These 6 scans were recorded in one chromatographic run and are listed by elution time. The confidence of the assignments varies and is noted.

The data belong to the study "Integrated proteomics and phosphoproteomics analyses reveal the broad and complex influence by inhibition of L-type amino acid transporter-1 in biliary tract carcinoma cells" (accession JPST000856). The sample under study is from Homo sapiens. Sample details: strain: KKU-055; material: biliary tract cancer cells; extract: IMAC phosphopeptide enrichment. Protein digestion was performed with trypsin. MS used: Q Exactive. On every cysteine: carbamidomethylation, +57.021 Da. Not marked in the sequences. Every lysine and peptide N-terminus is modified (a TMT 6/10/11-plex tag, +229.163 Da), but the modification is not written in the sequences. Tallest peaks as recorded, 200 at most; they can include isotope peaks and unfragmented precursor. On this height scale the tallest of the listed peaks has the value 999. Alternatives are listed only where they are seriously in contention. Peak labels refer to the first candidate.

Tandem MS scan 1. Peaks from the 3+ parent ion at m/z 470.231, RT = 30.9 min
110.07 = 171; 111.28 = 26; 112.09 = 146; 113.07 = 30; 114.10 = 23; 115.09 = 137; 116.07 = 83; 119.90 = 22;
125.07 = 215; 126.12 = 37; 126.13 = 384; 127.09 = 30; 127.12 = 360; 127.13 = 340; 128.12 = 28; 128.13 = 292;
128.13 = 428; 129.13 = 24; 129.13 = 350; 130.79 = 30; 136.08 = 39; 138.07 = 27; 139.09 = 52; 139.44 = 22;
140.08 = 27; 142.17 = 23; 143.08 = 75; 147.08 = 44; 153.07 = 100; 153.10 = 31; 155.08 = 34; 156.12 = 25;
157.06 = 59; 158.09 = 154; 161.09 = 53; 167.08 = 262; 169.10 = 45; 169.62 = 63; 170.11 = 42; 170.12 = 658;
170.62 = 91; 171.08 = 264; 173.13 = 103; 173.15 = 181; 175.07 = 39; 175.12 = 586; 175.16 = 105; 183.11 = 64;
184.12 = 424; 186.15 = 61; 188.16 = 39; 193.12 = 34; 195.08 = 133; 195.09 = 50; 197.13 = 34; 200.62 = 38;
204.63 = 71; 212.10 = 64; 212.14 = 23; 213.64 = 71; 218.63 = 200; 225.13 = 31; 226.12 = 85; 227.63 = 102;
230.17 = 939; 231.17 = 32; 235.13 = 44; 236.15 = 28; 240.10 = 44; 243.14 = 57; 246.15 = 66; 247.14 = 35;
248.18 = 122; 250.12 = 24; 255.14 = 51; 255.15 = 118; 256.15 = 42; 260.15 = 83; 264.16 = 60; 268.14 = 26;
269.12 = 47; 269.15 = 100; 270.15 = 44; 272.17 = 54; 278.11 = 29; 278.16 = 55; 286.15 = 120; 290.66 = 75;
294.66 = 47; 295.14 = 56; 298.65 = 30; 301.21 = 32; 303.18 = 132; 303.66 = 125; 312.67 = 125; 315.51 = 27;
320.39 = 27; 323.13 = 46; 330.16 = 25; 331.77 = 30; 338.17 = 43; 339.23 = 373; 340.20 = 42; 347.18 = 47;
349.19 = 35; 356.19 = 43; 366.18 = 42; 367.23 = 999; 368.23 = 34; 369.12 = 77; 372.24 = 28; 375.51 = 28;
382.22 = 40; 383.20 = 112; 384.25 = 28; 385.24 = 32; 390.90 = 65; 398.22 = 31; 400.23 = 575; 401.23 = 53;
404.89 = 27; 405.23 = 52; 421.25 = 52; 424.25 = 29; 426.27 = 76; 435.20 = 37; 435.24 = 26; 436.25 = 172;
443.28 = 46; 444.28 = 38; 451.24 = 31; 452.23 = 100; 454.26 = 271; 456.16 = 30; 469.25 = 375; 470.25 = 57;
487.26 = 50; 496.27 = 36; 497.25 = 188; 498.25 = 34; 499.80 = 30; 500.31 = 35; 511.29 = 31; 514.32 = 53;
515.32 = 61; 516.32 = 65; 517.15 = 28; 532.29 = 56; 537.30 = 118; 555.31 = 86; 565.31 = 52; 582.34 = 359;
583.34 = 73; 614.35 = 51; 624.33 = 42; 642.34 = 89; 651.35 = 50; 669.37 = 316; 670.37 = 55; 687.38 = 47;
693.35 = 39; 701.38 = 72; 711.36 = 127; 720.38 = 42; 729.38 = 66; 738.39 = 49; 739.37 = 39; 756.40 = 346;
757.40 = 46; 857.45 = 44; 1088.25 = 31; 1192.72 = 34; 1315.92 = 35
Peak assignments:
367.23  b1
230.17  tag ion
175.12  y1
400.23  y3
128.13  reporter
184.12  b1 2+
126.13  reporter
339.23  a1
127.12  reporter
582.34  y5-H3PO4
129.13  reporter
756.40  y7-H3PO4
127.13  reporter
669.37  y6-H3PO4
128.13  reporter
454.26  b2
218.63  b2-H2O 2+
436.25  b2-H2O
110.07  immonium H
158.09  y1-NH3
112.09  immonium R-NH3
303.18  y2
711.36  b5-H2O
312.67  b4-H2O 2+
286.15  y2-NH3
537.30  b3-H2O
383.20  y3-NH3
227.63  b2 2+
269.15  b3-H2O 2+
642.34  b4
555.31  b3
226.12  internal-PQ
426.27  a2
583.34  y5-H3PO4 13C
701.38  a5
729.38  b5
157.06  internal-SS-H2O
278.16  b3 2+
670.37  y6-H3PO4 13C
401.23  y3 13C
614.35  a4
757.40  y7-H3PO4 13C
235.13  y4-H3PO4 2+
857.45  y8-H3PO4
147.08  internal-SS-CO
356.19  b5-H2O 2+
624.33  b4-H2O
382.22  y3-H2O
175.07  internal-SS
200.62  y3 2+
126.12  reporter
368.23  b1 13C
231.17  tag ion 13C
128.12  reporter
129.13  reporter
Putative IDs:
- HSTSSLS[+79.9663]PQR (high)
Protein's organism: Homo sapiens; Stretches of unproven order: L6-S7

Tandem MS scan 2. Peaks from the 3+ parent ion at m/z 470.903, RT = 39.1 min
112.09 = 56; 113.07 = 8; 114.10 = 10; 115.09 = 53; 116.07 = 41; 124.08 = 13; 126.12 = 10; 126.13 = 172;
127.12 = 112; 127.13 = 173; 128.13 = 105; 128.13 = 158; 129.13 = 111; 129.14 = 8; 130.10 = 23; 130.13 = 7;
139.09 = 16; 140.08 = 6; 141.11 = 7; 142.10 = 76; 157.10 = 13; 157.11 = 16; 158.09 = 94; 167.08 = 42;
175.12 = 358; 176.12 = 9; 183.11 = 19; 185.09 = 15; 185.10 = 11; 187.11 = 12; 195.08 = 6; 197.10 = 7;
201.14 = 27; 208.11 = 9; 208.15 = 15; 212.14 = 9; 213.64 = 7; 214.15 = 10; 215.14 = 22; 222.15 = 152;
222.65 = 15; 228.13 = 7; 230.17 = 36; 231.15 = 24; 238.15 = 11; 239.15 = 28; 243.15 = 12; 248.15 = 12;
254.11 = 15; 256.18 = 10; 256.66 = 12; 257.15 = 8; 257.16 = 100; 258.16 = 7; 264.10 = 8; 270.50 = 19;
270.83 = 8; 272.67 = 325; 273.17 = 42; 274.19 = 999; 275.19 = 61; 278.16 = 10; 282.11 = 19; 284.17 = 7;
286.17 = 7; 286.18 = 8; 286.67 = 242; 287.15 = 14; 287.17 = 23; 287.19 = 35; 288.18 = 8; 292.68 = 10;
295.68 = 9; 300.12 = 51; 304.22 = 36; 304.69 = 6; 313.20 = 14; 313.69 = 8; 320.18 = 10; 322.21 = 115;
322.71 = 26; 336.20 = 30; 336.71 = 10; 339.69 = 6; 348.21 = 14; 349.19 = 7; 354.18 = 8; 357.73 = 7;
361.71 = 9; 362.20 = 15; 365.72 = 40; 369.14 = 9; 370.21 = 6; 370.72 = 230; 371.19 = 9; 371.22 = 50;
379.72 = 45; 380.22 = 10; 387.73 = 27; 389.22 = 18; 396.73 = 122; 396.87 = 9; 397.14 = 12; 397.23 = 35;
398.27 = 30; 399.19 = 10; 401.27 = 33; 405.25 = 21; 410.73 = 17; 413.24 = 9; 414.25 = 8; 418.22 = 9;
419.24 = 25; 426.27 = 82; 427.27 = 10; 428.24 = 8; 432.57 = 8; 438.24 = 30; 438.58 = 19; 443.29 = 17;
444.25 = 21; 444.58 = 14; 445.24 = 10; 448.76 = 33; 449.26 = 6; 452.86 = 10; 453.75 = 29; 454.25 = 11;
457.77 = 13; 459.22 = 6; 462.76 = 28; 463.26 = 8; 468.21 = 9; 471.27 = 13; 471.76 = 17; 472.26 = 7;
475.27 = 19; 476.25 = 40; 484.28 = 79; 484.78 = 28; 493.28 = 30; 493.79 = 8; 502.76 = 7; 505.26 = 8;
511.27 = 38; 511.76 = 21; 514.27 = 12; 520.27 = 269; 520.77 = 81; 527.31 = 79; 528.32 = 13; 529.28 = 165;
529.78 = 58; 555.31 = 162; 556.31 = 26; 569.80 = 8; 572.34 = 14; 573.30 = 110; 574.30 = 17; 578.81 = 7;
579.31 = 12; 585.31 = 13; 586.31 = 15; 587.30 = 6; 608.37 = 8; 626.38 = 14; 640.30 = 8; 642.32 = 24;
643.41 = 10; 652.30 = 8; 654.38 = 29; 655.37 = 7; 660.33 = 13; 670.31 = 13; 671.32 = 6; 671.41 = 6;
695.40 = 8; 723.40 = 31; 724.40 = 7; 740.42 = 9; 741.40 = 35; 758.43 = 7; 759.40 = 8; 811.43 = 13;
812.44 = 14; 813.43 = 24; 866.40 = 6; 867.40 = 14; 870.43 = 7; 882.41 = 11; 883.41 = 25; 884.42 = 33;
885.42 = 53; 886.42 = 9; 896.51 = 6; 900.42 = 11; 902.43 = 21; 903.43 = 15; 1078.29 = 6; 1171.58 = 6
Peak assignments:
274.19  y2
175.12  y1
520.27  b8-H3PO4 2+
286.67  b3 2+
370.72  b5-H3PO4 2+
127.13  reporter
126.13  reporter
555.31  b3-NH3
128.13  reporter
222.15  b2 2+
127.12  reporter
129.13  reporter
573.30  y5
128.13  reporter
257.16  y2-NH3
158.09  y1-NH3
426.27  b2-NH3
520.77  b8-H3PO4 2+ 13C
275.19  y2 13C
112.09  immonium R-NH3
300.12  internal-PSD
371.22  b5-H3PO4 2+ 13C
167.08  internal-PS-H2O
476.25  y4
230.17  tag ion
287.19  b1
438.24  p-H3PO4 3+
336.20  b4 2+
654.38  b4-NH3
462.76  b7-H3PO4 2+
556.31  b3-NH3 13C
419.24  b6-H3PO4 2+
642.32  y6-H3PO4
287.17  b3 2+ 13C
438.58  p-H3PO4 3+ 13C
282.11  internal-PSD-H2O
389.22  y3
443.29  b2
574.30  y5 13C
157.11  y1-H2O
222.65  b2 2+ 13C
185.09  internal-PS
572.34  b3
287.15  y5 2+
157.10  internal-PS-CO
336.71  b4 2+ 13C
643.41  a4
278.16  b3-NH3 2+
126.12  reporter
256.18  y2-H2O
427.27  b2-NH3 13C
399.19  internal-PSDV
371.19  y7-H3PO4 2+
740.42  b5-H3PO4
176.12  y1 13C
463.26  b7-H3PO4 2+ 13C
129.14  reporter
569.80  b9-H3PO4 2+
870.43  y8-H3PO4
130.13  reporter
213.64  b2-NH3 2+
258.16  y2-NH3 13C
459.22  y4-NH3
671.41  b4
Putative IDs:
- GREVS[+79.9663]PSDVR (very high)
Protein's organism: Homo sapiens; Stretches of unproven order: none

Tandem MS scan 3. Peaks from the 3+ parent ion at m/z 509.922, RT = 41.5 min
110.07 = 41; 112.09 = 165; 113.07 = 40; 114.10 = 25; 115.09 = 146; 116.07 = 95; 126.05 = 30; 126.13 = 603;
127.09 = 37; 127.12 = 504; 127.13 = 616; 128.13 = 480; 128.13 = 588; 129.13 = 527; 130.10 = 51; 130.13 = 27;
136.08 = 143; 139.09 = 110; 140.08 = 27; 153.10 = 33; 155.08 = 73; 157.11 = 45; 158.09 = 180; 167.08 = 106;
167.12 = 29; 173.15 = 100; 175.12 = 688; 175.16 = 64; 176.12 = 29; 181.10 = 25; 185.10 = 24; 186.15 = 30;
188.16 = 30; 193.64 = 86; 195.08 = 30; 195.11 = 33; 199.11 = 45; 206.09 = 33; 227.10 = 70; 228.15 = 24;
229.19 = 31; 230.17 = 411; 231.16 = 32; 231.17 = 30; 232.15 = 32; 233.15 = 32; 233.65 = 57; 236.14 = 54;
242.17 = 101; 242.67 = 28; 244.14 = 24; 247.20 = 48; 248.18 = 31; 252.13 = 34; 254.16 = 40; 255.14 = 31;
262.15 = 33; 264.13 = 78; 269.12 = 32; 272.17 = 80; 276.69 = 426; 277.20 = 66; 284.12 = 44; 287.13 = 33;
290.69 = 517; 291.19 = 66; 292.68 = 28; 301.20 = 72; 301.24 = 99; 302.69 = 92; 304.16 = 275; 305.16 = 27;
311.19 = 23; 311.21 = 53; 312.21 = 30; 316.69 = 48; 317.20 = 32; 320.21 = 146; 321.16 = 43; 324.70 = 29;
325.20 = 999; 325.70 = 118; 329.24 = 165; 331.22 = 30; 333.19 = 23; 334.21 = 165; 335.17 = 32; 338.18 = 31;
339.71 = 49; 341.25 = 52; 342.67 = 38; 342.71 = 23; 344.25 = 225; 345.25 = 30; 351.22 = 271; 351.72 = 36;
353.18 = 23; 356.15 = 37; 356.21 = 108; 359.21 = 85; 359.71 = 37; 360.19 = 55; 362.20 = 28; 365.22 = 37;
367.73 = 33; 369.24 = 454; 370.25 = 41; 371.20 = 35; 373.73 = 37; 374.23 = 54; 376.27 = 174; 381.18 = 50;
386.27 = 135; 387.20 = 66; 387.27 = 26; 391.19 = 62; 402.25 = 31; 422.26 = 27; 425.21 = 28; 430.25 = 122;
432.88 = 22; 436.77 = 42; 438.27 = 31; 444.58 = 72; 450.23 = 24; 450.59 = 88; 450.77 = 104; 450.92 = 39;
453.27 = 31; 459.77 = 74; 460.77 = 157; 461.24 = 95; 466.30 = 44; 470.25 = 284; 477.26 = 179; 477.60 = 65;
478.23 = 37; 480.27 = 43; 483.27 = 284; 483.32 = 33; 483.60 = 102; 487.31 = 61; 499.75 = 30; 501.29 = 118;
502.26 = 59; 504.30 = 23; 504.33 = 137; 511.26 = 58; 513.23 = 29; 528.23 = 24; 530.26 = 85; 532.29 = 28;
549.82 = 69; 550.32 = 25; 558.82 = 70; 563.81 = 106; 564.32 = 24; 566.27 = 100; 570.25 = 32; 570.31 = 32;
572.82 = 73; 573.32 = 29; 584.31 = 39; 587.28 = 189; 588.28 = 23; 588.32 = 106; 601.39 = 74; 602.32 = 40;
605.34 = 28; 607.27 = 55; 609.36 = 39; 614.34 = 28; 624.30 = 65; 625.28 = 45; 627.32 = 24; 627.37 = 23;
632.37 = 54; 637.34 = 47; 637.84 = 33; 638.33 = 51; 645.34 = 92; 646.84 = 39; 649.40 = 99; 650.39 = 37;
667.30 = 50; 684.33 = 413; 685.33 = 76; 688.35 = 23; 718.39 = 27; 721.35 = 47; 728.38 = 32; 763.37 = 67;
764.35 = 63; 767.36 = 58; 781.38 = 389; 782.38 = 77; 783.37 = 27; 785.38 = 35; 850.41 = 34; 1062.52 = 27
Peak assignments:
325.20  b4-H3PO4 2+
175.12  y1
127.13  reporter
126.13  reporter
128.13  reporter
129.13  reporter
290.69  b3 2+
127.12  reporter
128.13  reporter
684.33  y6
230.17  tag ion
781.38  y7
304.16  y2
587.28  y5
158.09  y1-NH3
477.26  p-H3PO4 3+
112.09  immonium R-NH3
386.27  b1
325.70  b4-H3PO4 2+ 13C
563.81  b9-H3PO4 2+
450.77  b7-H3PO4 2+
242.17  b2 2+
649.40  b4-H3PO4
193.64  b1 2+
530.26  y4
782.38  y7 13C
685.33  y6 13C
763.37  y7-H2O
291.19  b3 2+ 13C
477.60  p-H3PO4 3+ 13C
764.35  y7-NH3
391.19  y7 2+
233.65  b2-NH3 2+
607.27  internal-PPGPEE
381.18  internal-PGPE
667.30  y6-NH3
157.11  y1-H2O
284.12  internal-GPE
466.30  b2-NH3
342.67  y6 2+
478.23  internal-PPGPE
356.15  internal-PEE
373.73  b5-H3PO4 2+
252.13  internal-PPG
850.41  y8-H3PO4
483.32  b2
287.13  y2-NH3
570.25  y5-NH3
231.17  tag ion 13C
499.75  b7 2+
176.12  y1 13C
513.23  y4-NH3
242.67  b2 2+ 13C
305.16  y2 13C
422.26  b6-H3PO4 2+
130.13  reporter
387.27  b1 13C
564.32  b9-H3PO4 2+ 13C
588.28  y5 13C
Putative IDs:
- RPPS[+79.9663]PPGPEER (very high)
Protein's organism: Homo sapiens; Stretches of unproven order: P8-E9

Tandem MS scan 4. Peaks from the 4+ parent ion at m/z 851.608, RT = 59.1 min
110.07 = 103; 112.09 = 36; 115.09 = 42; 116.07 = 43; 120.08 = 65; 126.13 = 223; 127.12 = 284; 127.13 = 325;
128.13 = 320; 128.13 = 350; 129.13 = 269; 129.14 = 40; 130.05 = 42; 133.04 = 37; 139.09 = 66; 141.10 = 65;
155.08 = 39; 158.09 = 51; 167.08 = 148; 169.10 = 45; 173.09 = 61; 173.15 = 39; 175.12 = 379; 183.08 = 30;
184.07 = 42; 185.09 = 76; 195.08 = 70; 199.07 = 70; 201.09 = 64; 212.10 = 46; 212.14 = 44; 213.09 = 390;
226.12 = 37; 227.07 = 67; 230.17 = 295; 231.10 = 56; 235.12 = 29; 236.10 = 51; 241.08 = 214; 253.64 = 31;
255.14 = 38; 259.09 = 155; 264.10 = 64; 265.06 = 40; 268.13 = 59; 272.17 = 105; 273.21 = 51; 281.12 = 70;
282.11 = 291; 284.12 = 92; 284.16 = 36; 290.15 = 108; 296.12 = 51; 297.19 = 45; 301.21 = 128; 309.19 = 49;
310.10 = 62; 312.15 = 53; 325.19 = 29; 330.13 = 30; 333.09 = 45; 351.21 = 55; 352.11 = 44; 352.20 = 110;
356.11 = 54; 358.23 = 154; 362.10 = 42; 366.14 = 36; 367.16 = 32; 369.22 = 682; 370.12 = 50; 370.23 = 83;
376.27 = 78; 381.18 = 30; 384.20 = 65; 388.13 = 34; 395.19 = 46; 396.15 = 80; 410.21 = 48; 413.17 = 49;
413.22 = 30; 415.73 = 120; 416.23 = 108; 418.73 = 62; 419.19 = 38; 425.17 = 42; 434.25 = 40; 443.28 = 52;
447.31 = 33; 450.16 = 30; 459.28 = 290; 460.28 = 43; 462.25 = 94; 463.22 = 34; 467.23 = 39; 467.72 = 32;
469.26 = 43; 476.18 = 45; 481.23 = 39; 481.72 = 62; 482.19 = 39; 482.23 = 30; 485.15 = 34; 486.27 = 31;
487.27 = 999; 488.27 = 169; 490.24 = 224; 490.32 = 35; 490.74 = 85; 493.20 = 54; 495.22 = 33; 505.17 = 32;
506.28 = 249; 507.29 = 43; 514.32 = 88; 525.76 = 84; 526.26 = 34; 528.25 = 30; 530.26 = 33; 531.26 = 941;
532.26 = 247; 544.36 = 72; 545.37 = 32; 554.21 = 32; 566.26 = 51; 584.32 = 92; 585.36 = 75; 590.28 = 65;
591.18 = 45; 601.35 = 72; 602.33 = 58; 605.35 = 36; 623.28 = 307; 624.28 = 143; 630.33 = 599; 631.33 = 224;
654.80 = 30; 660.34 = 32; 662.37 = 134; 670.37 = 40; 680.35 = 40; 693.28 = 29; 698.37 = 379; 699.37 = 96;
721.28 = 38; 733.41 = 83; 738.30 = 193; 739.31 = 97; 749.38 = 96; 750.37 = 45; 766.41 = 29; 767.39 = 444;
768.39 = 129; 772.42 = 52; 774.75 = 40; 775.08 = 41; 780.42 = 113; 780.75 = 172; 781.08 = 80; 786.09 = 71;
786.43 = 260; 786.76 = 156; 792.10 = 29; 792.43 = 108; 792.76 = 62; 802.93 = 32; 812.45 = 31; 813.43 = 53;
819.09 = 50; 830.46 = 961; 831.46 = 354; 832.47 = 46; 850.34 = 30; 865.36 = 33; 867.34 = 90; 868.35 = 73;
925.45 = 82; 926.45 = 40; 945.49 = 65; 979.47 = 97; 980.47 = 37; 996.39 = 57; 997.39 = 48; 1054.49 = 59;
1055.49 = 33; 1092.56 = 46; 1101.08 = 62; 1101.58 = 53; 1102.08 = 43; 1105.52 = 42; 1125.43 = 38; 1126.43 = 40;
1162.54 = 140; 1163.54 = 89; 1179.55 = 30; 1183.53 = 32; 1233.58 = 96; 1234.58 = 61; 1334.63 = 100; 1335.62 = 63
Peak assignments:
487.27  b3
830.46  y8
369.22  y3
767.39  b6-H3PO4
213.09  internal-PD
698.37  b5
175.12  y1
831.46  y8 13C
128.13  reporter
127.13  reporter
128.13  reporter
230.17  tag ion
459.28  a3
127.12  reporter
129.13  reporter
506.28  y4
126.13  reporter
241.08  internal-EE-H2O
488.27  y4-H2O
259.09  internal-EE
358.23  b2
1162.54  y11
662.37  y6
768.39  b6-H3PO4 13C
301.21  b1
415.73  y8 2+
352.20  y3-NH3
416.23  y8 2+ 13C
272.17  y2
110.07  immonium H
1334.63  y13
979.47  b8-H3PO4
1233.58  y12
699.37  b5 13C
462.25  internal-PAGVH
584.32  b4
284.12  internal-GEP
1163.54  y11 13C
370.23  y3 13C
733.41  y7
185.09  internal-PD-CO
945.49  y9
141.10  internal-PA-CO
201.09  internal-AE
1335.62  y13 13C
1234.58  y12 13C
173.09  internal-TA
231.10  internal-EE-CO
351.21  y3-H2O
813.43  y8-NH3
312.15  internal-PDV
273.21  a1
158.09  y1-NH3
413.17  internal-PDAE
212.10  internal-PN
832.47  y8 13C2
591.18  internal-PNS[+79.9663]PD
333.09  internal-GCD
169.10  internal-PA
469.26  b3-H2O
507.29  y4 13C
460.28  a3 13C
1105.52  y10
680.35  b5-H2O
670.37  a5
265.06  internal-S[+79.9663]P
129.14  reporter
155.08  internal-TA-H2O
255.14  y2-NH3
980.47  b8-H3PO4 13C
133.04  immonium C(cam)
226.12  internal-PAG
605.35  y5
112.09  immonium R-NH3
865.36  b6
253.64  y4 2+
330.13  internal-AEE
1179.55  b10-H3PO4
183.08  internal-AE-H2O
325.19  internal-PAGV
235.12  internal-HP
Putative IDs:
- AGEPNS[+79.9663]PDAEEANS[+79.9663]PDVTAGCDPAGVHPPR (very high)
Protein's organism: Homo sapiens; Stretches of unproven order: P7-V17

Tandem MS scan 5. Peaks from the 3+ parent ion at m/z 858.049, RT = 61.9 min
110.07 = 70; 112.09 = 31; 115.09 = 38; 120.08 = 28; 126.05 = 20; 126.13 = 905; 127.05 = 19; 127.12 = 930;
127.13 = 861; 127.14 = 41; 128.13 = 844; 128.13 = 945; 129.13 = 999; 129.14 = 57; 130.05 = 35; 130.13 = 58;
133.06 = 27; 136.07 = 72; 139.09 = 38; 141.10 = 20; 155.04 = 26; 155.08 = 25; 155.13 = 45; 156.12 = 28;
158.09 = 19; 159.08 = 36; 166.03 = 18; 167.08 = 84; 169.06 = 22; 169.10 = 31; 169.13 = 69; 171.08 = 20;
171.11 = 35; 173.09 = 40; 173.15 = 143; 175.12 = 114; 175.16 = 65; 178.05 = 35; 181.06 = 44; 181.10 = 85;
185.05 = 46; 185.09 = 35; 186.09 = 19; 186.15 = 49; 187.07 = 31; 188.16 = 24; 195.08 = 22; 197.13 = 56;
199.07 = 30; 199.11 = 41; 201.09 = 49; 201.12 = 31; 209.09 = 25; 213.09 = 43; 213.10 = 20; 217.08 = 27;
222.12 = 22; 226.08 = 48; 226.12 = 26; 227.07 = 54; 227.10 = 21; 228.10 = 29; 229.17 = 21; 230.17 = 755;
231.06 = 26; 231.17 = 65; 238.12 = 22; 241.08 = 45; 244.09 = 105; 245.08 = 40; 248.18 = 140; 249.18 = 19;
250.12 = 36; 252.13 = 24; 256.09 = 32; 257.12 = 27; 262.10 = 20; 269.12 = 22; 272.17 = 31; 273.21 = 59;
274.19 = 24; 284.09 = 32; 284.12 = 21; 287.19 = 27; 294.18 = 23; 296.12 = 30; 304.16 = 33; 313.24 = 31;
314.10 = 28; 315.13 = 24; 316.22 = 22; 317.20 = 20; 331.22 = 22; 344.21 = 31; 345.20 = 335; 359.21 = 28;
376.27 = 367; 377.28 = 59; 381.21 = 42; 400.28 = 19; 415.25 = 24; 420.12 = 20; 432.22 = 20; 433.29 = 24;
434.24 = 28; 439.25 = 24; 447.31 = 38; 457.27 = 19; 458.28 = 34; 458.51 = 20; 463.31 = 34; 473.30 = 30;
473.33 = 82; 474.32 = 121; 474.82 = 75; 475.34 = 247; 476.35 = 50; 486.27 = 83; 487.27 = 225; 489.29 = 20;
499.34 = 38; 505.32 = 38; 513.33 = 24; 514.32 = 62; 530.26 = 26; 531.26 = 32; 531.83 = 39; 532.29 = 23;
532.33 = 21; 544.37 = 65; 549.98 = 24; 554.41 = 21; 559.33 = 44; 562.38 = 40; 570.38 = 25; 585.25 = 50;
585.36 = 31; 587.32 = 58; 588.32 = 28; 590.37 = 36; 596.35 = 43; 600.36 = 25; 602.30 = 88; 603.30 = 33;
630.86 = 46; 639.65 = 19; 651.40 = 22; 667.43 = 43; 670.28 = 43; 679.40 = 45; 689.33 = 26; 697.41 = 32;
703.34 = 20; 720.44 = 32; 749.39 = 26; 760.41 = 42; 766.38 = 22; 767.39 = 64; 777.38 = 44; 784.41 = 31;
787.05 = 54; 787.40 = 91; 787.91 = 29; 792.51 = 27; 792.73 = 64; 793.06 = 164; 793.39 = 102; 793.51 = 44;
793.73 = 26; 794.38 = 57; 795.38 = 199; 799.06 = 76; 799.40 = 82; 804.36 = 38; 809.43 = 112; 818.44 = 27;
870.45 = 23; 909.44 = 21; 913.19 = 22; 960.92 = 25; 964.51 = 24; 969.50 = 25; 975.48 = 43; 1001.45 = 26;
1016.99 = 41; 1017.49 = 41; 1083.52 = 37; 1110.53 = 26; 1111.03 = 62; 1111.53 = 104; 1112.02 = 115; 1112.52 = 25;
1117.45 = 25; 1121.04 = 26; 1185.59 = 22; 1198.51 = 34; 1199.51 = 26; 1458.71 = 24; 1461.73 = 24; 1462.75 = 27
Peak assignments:
129.13  reporter
128.13  reporter
127.12  reporter
126.13  reporter
127.13  reporter
128.13  reporter
230.17  tag ion
376.27  y1
475.34  y2
474.32  y4 2+
474.82  y4 2+ 13C
231.17  tag ion 13C
377.28  y1 13C
130.13  reporter
129.14  reporter
476.35  y2 13C
630.86  y7-H3PO4 2+
596.35  y6 2+
127.14  reporter
531.83  y5 2+
590.37  y3
344.21  b1
316.22  a1
532.33  y5 2+ 13C
Putative IDs:
- NSQEDS[+79.9663]EDS[+79.9663]EDKDVK (low)
- NS[+79.9663]QEDSEDS[+79.9663]EDKDVK (very low)
- NS[+79.9663]QEDS[+79.9663]EDSEDKDVK (very low)
Protein's organism: Homo sapiens

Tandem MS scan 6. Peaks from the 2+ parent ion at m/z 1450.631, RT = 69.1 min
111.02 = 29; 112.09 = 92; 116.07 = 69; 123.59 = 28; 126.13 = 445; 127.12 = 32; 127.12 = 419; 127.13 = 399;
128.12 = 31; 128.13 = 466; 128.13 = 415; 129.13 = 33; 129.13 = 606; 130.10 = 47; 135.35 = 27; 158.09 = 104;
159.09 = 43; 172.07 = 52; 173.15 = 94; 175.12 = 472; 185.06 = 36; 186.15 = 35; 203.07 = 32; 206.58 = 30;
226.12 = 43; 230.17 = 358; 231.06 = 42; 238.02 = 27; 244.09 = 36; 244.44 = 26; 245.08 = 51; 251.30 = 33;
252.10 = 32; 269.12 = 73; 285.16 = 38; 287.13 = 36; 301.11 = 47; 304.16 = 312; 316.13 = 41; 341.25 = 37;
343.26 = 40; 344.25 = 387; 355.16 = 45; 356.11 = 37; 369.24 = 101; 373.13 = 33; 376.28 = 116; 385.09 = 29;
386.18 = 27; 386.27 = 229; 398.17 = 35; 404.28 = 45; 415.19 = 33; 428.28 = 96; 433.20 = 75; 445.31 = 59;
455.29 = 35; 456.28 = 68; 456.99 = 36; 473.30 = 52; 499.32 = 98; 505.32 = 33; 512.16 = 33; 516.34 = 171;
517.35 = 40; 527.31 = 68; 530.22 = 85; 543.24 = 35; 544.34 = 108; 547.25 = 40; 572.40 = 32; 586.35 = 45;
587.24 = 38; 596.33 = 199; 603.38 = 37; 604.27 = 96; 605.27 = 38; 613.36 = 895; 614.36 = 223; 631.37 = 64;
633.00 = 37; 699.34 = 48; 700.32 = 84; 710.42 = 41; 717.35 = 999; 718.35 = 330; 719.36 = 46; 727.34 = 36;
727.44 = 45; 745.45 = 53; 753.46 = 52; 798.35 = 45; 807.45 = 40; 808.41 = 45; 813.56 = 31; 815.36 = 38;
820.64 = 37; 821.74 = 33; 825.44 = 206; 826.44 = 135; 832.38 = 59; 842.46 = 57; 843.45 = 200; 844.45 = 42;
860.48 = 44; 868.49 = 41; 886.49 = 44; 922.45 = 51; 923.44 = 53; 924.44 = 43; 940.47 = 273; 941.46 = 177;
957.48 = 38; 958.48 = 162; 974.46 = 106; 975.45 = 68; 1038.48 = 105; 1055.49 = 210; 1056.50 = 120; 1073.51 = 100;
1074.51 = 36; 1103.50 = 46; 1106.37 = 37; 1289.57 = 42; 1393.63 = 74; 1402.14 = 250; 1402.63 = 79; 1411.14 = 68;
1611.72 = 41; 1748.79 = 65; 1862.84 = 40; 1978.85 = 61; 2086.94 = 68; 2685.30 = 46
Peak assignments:
717.35  y6
613.36  b4-H2O
129.13  reporter
175.12  y1
128.13  reporter
126.13  reporter
127.12  reporter
128.13  reporter
127.13  reporter
230.17  tag ion
718.35  y6 13C
304.16  y2
940.47  b7-H2O
386.27  b1
614.36  b4-H2O 13C
1055.49  b8-H2O
825.44  b6-H2O
843.45  b6
941.46  b7-H2O 13C
516.34  a3
958.48  b7
826.44  b6-H2O 13C
1056.50  b8-H2O 13C
544.34  b3
974.46  y9
158.09  y1-NH3
1073.51  b8
604.27  y5
112.09  immonium R-NH3
530.22  y4-NH3
700.32  y6-NH3
433.20  y3
975.45  y9 13C
527.31  b3-NH3
456.28  b2-NH3
631.37  b4
832.38  y7
445.31  a2
473.30  b2
172.07  internal-GN
699.34  y6-H2O
301.11  internal-GNE
719.36  y6 13C2
1103.50  y10
159.09  immonium W
844.45  b6 13C
231.06  internal-DD
1289.57  y11
316.13  internal-WE
710.42  b5-H2O
547.25  y4
517.35  a3 13C
285.16  internal-LGN
815.36  y7-NH3
605.27  y5 13C
587.24  y5-NH3
603.38  a4
287.13  y2-NH3
1074.51  b8 13C
244.09  internal-NE
455.29  b2-H2O
373.13  internal-NEE
415.19  y3-H2O
129.13  reporter
127.12  reporter
203.07  internal-DD-CO
128.12  reporter
Putative IDs:
- RSASPDDDLGS[+79.9663]SNWEAADLGNEER (low)
- RSASPDDDLGSS[+79.9663]NWEAADLGNEER (low)
Protein's organism: Homo sapiens